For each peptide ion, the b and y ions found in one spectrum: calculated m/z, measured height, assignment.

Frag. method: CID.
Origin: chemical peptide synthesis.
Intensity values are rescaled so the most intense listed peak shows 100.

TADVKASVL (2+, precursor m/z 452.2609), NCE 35
132.102   4 <y1>
173.092   29 <b2>
231.170   3 <y2>
288.119   13 <b3>
366.219   2 <y7 2+>
386.714   27 <b8 2+>
387.187   16 <b4>
389.239   3 <y4>
401.737   2 <y8 2+>
515.282   2 <b5>
517.334   16 <y5>
586.320   2 <b6>
616.403   13 <y6>
673.352   5 <b7>
731.430   100 <y7>
772.420   39 <b8>
802.467   3 <y8>

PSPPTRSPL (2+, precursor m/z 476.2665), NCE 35
185.092   2 <b2>
335.698   1 <y6 2+>
384.224   100 <y7 2+>
427.740   3 <y8 2+>
670.388   4 <y6>
767.441   8 <y7>

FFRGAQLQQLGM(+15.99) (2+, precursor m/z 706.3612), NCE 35
223.075   24 <y2>
295.144   3 <b2>
336.159   25 <y3>
354.185   1 <b6 2+>
410.727   3 <b7 2+>
451.245   19 <b3>
464.217   37 <y4>
474.756   7 <b8 2+>
508.267   7 <b4>
538.785   13 <b9 2+>
559.293   22 <y10 2+>
579.304   32 <b5>
592.276   46 <y5>
595.327   44 <b10 2+>
623.838   50 <b11 2+>
632.827   24 <y11 2+>
820.446   81 <b7>
833.419   18 <y7>
904.456   4 <y8>
948.505   100 <b8>
961.477   22 <y9>
1076.564   69 <b9>
1117.578   9 <y10>
1189.648   97 <b10>
1246.669   29 <b11>

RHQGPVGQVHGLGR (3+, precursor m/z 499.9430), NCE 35
175.119   3 <y1>
201.627   1 <y4 2+>
232.140   3 <y2>
240.127   3 <b4 2+>
270.156   41 <y5 2+>
288.654   4 <b5 2+>
294.167   11 <b2>
319.690   10 <y6 2+>
338.188   18 <b6 2+>
345.224   7 <y3>
366.699   7 <b7 2+>
383.720   5 <y7 2+>
402.246   68 <y4>
412.230   17 <y8 2+>
422.226   15 <b3>
430.728   49 <b8 2+>
461.764   2 <y9 2+>
479.247   22 <b4>
480.262   35 <b9 2+>
510.291   4 <y10 2+>
539.305   100 <y5>
548.792   29 <b10 2+>
576.300   1 <b5>
577.302   10 <b11 2+>
602.831   4 <y12 2+>
633.844   5 <b12 2+>
638.373   23 <y6>
662.355   6 <b13 2+>
671.360   21 <y13 2+>
675.369   14 <b6>
732.390   9 <b7>
766.432   5 <y7>
823.453   16 <y8>
860.449   15 <b8>
922.522   2 <y9>
959.517   18 <b9>
1076.596   2 <y11>